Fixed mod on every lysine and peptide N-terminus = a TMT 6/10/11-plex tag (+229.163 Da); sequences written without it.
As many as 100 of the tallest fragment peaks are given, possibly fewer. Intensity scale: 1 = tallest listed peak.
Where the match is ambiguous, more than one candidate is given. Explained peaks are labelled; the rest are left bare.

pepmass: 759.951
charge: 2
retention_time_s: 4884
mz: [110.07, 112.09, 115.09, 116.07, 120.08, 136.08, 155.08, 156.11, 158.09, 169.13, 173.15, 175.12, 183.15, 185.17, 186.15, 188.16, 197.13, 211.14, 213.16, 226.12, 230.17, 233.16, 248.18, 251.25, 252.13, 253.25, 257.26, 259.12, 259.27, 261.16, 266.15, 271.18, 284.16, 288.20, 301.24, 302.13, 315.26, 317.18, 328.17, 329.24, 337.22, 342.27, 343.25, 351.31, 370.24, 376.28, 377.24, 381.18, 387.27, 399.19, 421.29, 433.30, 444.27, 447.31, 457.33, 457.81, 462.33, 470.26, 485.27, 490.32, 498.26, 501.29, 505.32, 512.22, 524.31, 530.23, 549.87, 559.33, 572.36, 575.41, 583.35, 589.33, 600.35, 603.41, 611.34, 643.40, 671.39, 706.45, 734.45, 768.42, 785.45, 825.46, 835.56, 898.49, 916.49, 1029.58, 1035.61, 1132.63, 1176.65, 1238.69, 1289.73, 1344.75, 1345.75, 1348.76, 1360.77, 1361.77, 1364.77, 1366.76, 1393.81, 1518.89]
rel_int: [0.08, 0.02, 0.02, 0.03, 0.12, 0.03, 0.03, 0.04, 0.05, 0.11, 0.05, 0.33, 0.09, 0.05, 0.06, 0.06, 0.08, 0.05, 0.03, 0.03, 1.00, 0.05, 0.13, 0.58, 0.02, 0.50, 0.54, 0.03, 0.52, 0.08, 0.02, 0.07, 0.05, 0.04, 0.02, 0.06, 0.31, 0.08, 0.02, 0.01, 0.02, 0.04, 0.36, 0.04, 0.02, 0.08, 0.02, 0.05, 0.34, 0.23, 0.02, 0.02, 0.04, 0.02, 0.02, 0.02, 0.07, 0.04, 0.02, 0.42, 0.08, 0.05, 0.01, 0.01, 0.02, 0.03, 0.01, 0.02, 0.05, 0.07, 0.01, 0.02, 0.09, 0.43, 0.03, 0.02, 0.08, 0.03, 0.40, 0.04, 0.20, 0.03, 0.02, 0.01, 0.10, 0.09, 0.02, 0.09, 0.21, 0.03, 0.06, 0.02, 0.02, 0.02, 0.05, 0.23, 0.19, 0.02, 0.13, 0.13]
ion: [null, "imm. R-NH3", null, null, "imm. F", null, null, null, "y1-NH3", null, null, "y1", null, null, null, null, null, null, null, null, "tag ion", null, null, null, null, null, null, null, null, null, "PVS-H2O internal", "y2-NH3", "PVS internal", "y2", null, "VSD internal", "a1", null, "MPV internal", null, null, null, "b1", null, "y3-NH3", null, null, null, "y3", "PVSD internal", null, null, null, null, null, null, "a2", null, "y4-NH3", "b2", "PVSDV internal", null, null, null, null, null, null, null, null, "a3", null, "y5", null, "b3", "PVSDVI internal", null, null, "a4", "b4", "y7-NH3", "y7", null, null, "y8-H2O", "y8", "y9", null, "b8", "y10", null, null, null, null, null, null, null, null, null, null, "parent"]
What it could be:
1. IFLMPVSDVIR (prob. 0.99)
Modifications: only the fixed ones
Chemical formula: C68[13C]4H120N15[15N]O17S
Share of listed intensity explained: 52%
Bond coverage: 8 of 10
Measured neutral mass: 1517.887 Da
Residues the ladder does not order: P5-V6, S7-D8

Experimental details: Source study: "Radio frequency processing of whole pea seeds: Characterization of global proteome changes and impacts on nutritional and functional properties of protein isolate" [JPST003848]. The sample derives from Lathyrus oleraceus subsp. oleraceus. Sample conditions: material: seed protein isolate. Enzymatic digestion was performed using trypsin. For these measurements the instrument was Q Exactive.